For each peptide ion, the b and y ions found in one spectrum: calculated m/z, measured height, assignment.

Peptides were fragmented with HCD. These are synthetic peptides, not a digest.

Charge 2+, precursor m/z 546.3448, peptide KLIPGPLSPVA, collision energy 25
242.186(3) b2,286.176(35) y3,355.270(78) b3,360.244(1) b7++,373.208(8) y4,403.760(5) b8++,452.287(14) b9++,501.821(11) b10++
509.345(3) b5,583.345(2) y6,640.366(3) y7,719.481(12) b7,737.419(100) y8,806.513(63) b8,850.503(3) y9,1002.635(9) b10

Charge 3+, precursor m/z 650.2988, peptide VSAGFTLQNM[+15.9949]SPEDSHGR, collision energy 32
175.119(9) y1,187.108(45) b2,228.619(2) y4++,232.140(29) y2,258.145(2) b3,286.133(2) y5++,315.166(7) b4,369.199(16) y3
399.180(26) y7++,442.696(9) y8++,456.231(47) y4,462.235(2) b5,516.214(3) y9++,563.282(3) b6,571.258(25) y5,573.236(16) y10++
637.265(16) y11++,693.807(22) y12++,700.301(10) y6,744.331(27) y13++,797.354(100) y7,804.425(2) b8,817.865(8) y14++,846.376(16) y15++
881.894(15) y16++,884.386(59) y8,925.410(15) y17++,1031.421(15) y9,1145.464(26) y10,1273.523(13) y11,1386.607(3) y12,1487.654(2) y13

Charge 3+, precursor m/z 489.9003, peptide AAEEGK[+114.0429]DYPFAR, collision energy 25
143.081(17) b2,175.119(3) y1,245.642(30) y4++,272.124(5) b3,327.174(3) y5++,393.224(15) y3,401.167(3) b4,408.180(2) b7++
458.188(1) b5,490.277(100) y4,505.756(2) y7++,534.267(10) y8++,598.788(5) y9++,653.341(11) y5,663.310(14) y10++,698.828(9) y11++
700.326(2) b6,768.367(11) y6,815.353(8) b7,978.416(5) b8,1067.527(1) y8

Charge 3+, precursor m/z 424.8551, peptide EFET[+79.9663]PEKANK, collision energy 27
147.113(26) y1,230.648(3) y4++,261.156(9) y2,277.118(6) b2,332.193(16) y3,343.695(100) y6++,434.202(15) y7++,460.288(17) y4
471.186(12) b7++,498.724(28) y8++,572.258(12) y9++,589.330(13) y5,686.383(53) y6

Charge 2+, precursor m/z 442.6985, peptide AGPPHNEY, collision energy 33
129.066(48) b2,182.081(69) y1,226.119(5) b3,323.171(2) b4,378.669(66) y6++,407.180(14) y7++,425.167(10) y3,460.230(2) b5
562.226(39) y4,574.273(5) b6,659.278(100) y5,703.316(10) b7,756.331(89) y6,813.353(20) y7

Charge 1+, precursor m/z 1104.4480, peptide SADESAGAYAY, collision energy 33
159.076(53) b2,182.081(20) y1,253.118(23) y2,274.103(100) b3,403.146(86) b4,416.182(35) y3,490.178(39) b5,561.215(28) b6
618.237(70) b7,689.274(97) b8,852.337(39) b9

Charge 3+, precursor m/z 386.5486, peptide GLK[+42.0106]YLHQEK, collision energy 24
147.113(4) y1,171.113(7) b2,271.140(3) y4++,276.155(2) y2,327.682(2) y5++,341.218(4) b3,404.214(4) y3,409.214(13) y6++
494.267(100) y7++,541.273(13) y4,550.809(2) y8++,654.357(12) y5,817.420(6) y6

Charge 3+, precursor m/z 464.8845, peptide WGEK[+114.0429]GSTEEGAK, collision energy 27
147.113(24) y1,218.150(10) y2,244.108(9) b2,275.171(37) y3,308.148(10) b4++,317.656(17) y6++,336.659(9) b5++,361.172(7) y7++
373.151(12) b3,404.214(54) y4,510.751(30) y9++,533.257(81) y5,575.273(20) y10++,603.784(44) y11++,615.289(13) b4,634.304(100) y6
672.310(18) b5,721.336(34) y7,759.342(8) b6,778.358(67) y8

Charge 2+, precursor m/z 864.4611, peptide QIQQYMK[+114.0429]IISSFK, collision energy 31
147.113(38) y1,242.150(34) b2,294.181(30) y2,370.208(46) b3,381.213(23) y3,468.245(100) y4,581.329(59) y5,694.413(39) y6
936.551(48) y7,1067.592(62) y8,1230.655(67) y9,1358.714(38) y10,1486.772(44) y11

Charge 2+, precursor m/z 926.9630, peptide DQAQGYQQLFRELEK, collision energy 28
147.113(19) y1,244.093(58) b2,276.155(26) y2,315.130(34) b3,389.239(14) y3,443.188(12) b4,500.210(10) b5,518.282(8) y4
595.830(2) y9++,663.273(10) b6,668.326(4) b11++,674.383(23) y5,677.362(3) y10++,705.872(18) y11++,732.847(20) b12++,769.902(33) y12++
789.389(7) b13++,791.332(5) b7,805.420(54) y13++,821.452(25) y6,853.910(9) b14++,869.450(100) y14++,919.390(8) b8,934.536(19) y7
1032.474(7) b9,1062.594(16) y8,1179.543(3) b10,1190.653(15) y9,1335.644(2) b11,1353.716(5) y10,1410.738(11) y11

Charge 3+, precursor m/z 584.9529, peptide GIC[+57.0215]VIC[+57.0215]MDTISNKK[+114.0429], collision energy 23
171.113(14) b2,261.156(11) y1,295.666(2) y4++,331.143(26) b3,352.208(5) y5++,389.251(5) y2,402.732(3) y6++,430.212(15) b4
460.246(4) y7++,503.294(7) y3,543.296(8) b5,590.326(69) y4,605.781(24) y9++,662.323(35) y10++,703.410(12) y5,711.858(36) y11++
791.873(100) y12++,804.457(12) y6,919.484(13) y7,949.394(5) b8,1210.555(8) y9,1323.640(3) y10

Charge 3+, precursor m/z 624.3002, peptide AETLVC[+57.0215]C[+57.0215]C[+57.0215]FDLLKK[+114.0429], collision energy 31
201.087(100) b2,261.156(79) y1,302.135(60) b3,389.251(87) y2,415.219(22) b4,502.335(66) y3,514.287(25) b5,519.276(10) y7++
599.291(18) y8++,615.419(43) y4,679.307(80) y9++,728.841(28) y10++,730.446(75) y5,835.907(15) y12++,877.514(54) y6,1037.545(42) y7
1197.575(26) y8,1357.606(17) y9

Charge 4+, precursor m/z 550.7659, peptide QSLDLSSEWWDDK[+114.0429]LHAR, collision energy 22
175.119(3) y1,216.098(3) b2,246.156(2) y2,369.722(2) y5++,383.215(4) y3,385.528(8) y8+++,427.236(4) y6++,444.209(4) b4
447.555(27) y9+++,484.749(36) y7++,490.569(4) y10+++,519.580(13) y11+++,548.590(21) y12+++,557.293(9) b5,577.789(100) y8++,586.285(11) y13+++
624.627(7) y14+++,644.325(5) b6,662.322(10) y15+++,670.828(75) y9++,731.357(3) b7,735.350(18) y10++,778.866(25) y11++,822.382(15) y12++
853.464(3) y6,860.400(14) b8,878.924(4) y13++,936.437(3) y14++,968.491(2) y7,1046.479(4) b9

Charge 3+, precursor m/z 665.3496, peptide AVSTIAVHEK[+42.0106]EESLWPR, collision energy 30
171.113(35) b2,175.119(3) y1,258.145(6) b3,272.172(16) y2,286.171(1) y4++,359.193(1) b4,458.251(12) y3,472.277(3) b5
571.335(4) y4,658.367(7) y5,676.833(31) y10++,726.367(11) y11++,761.886(27) y12++,787.410(6) y6,818.428(32) y13++,868.952(11) y14++
908.484(3) b9,912.468(100) y15++,916.452(9) y7,1086.558(9) y8,1215.600(10) y9,1352.659(16) y10,1451.728(1) y11